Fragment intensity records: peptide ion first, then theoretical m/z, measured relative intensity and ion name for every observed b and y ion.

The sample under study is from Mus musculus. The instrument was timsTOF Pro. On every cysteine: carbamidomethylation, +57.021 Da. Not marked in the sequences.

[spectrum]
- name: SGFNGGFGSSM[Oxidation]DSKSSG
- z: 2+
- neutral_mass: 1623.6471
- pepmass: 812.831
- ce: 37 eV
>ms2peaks
378.198; 29 = y4 / 406.172; 40 = b4 / 463.194; 43 = b5 / 465.230; 30 = y5
580.257; 33 = y6 / 667.283; 24 = b7 / 724.305; 15 = b8 / 727.293; 40 = y7
811.337; 58 = b9 / 814.325; 100 = y8 / 901.357; 12 = y9 / 958.378; 28 = y10

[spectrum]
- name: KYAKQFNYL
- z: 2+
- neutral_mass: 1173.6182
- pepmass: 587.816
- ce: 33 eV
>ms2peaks
295.165; 54 = y2 / 363.203; 69 = b3 / 409.208; 42 = y3 / 491.298; 71 = b4
619.356; 67 = b5 / 684.335; 11 = y5 / 766.425; 67 = b6 / 812.430; 62 = y6
880.468; 63 = b7 / 883.467; 24 = y7 / 1043.531; 76 = b8 / 1046.531; 100 = y8

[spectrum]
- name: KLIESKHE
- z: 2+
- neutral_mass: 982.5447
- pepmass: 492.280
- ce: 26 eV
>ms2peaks
355.270; 24 = b3 / 484.313; 32 = b4 / 500.246; 100 = y4 / 571.345; 22 = b5
629.289; 50 = y5 / 699.440; 70 = b6 / 742.373; 93 = y6 / 836.499; 25 = b7
855.457; 84 = y7

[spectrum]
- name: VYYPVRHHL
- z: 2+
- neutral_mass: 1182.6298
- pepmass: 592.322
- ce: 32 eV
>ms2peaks
406.220; 12 = y3 / 426.202; 12 = b3 / 523.255; 11 = b4 / 562.321; 4 = y4
661.389; 13 = y5 / 758.442; 100 = y6 / 778.425; 11 = b6 / 915.484; 33 = b7
921.505; 39 = y7 / 1084.569; 12 = y8

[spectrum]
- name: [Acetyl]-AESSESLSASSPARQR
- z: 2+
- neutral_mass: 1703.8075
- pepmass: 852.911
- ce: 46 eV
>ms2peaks
330.130; 49 = b3 / 417.162; 71 = b4 / 546.204; 84 = b5 / 627.369; 49 = y5
633.236; 45 = b6 / 714.401; 51 = y6 / 746.320; 89 = b7 / 872.470; 15 = y8
959.502; 100 = y9